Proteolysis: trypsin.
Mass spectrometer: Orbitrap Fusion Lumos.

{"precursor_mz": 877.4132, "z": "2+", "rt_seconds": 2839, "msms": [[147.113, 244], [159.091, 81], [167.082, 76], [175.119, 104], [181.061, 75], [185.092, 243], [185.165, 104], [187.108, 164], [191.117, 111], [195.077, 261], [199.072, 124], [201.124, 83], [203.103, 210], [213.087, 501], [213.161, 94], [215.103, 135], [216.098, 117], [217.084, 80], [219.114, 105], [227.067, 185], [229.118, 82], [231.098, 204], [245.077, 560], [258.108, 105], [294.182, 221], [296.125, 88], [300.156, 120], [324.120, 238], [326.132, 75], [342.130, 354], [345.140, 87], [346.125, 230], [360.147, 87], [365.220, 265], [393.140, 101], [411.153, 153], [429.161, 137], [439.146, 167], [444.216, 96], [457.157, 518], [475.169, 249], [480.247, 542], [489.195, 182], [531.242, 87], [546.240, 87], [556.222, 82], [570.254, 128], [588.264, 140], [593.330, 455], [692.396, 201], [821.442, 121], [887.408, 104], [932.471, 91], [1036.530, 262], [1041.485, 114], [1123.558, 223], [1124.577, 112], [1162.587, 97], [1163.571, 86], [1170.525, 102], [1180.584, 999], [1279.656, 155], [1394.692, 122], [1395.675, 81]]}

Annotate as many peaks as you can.
147.11 y1+, 185.17 internal VI-CO, 187.11 internal N[Deamidated]V-CO, 191.12 internal AF-CO, 201.12 internal EV-CO, 203.10 a2+, 213.09 b2-H2O+, 213.16 internal VI, 215.10 internal N[Deamidated]V, 216.10 internal SQ, 217.08 internal EN[Deamidated]-CO, 219.11 internal AF, 227.07 internal EN[Deamidated]-H2O, 229.12 internal EV, 231.10 b2+, 245.08 internal EN[Deamidated], 258.11 internal QE, 294.18 y2+, 300.16 internal IN[Deamidated]A, 342.13 b3-H2O+, 345.14 internal SQE, 346.13 internal TEN[Deamidated], 365.22 y3+, 457.16 b4-H2O+, 475.17 b4+, 480.25 y4+, 556.22 b5-H2O+, 593.33 y5+, 692.40 y6+, 821.44 y7+, 932.47 y8-NH3+, 1036.53 y9+, 1123.56 y10+, 1162.59 y11-H2O+, 1180.58 y11+, 1279.66 y12+, 1394.69 y13+

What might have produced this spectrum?
ETEN[Deamidated]VGSSQEVIN[Deamidated]AFK (confident, 99%)

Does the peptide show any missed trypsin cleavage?
No missed cleavages.

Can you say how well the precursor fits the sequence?
The error is +3.7 ppm, given a calculated m/z of 877.4100.

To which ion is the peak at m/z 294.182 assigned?
m/z 294.182 is identified as y2+, representing the last 2 residues (FK), charge 1+.